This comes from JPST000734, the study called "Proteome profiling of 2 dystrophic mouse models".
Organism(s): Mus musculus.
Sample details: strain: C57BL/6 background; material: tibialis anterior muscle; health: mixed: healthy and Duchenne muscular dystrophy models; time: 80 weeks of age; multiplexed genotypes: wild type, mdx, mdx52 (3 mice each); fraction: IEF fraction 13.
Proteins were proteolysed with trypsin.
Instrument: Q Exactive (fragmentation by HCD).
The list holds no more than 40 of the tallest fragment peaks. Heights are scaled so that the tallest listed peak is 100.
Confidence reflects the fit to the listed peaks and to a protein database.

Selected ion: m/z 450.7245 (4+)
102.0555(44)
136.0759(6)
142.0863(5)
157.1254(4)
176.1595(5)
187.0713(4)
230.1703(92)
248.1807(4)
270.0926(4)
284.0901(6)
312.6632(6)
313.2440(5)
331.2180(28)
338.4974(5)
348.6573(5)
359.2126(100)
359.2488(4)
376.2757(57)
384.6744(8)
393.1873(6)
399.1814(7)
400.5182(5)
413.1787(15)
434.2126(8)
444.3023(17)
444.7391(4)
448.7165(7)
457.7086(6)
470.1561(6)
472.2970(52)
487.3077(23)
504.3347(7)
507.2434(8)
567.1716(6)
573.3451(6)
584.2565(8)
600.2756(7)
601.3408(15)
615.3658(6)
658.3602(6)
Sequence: (tmt)-ELEGEVENEQK(tmt) + a calcium ion in place of two protons (+37.947 Da) (site open), 90%
Neutral mass: 1798.869 Da
Ions assigned: 102.06 immonium E; 187.07 int(EG); 230.17 whole tag; 331.22 a1; 359.21 b1; 359.25 y1-NH3; 376.28 y1; 444.30 a2; 457.71 y5²⁺; 472.30 b2; 487.31 y2-NH3; 504.33 y2; 507.24 y6²⁺; 573.35 a3; 600.28 y8²⁺; 601.34 b3; 615.37 y3-H2O; 658.36 b4